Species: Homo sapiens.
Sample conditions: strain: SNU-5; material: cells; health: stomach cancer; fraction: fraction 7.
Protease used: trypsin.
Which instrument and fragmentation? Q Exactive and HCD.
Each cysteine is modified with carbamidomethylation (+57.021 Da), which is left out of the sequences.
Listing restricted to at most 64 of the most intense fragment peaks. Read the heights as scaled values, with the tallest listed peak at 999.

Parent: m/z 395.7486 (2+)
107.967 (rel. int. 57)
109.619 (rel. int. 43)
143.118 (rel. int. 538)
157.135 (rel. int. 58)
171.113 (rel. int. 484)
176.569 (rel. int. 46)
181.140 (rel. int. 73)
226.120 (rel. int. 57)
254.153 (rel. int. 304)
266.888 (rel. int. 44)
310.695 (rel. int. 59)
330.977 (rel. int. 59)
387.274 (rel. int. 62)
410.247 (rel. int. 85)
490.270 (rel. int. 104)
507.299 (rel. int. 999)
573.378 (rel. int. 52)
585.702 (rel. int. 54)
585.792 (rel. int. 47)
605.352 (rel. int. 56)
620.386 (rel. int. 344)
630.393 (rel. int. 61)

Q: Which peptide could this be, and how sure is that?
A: AVLPQTR(+6.02) (prob. 98%)

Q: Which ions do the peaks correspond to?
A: a2 at 143.118 | b2 at 171.113 | y1 at 181.140 | int(PQ) at 226.120 | y4²⁺ at 254.153 | y5²⁺ at 310.695 | y3 at 410.247 | y4-NH3 at 490.270 | y4 at 507.299 | y5 at 620.386